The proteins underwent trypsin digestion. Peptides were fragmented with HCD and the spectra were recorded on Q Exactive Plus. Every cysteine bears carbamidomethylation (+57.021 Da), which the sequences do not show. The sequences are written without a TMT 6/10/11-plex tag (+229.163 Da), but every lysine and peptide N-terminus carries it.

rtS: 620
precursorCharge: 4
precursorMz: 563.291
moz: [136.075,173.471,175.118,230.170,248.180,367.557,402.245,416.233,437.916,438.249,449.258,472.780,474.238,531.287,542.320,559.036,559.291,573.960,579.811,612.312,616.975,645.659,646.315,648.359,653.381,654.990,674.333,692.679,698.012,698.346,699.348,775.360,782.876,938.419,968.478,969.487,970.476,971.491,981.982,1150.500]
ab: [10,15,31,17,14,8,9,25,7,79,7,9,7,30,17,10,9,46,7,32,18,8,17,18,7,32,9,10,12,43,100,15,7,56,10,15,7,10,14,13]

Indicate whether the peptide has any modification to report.
No, none.

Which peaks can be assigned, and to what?
y1 175.118; y3 402.245; y4 531.287; y5 646.315; y6 775.360; y7 938.419; y9 1150.500; y13+++ 612.312; b2 416.233; b5++ 472.780; b6+++ 367.557; b8+++ 438.249; b11+++ 573.960; b12+++ 616.975; b13++ 981.982; b13+++ 654.990; b14+++ 692.679; b6-NH3++ 542.320; b8-NH3++ 648.359; precursor-NH3++++ 559.036; Imm-Y 136.075; intact tag 230.170; precursor-NH3++++ 13C 559.291

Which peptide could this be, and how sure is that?
ADGNKRPDYEDENIR
Confidence: 0.99
Competing matches: nothing close

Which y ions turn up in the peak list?
y1, y3, y4, y5, y6, y7, y9 and y13.

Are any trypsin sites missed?
1, C-terminal to K5.

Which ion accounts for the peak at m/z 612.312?
The m/z 612.312 peak is y13+++, meaning the last 13 residues (GNKRPDYEDENIR), charge 3+.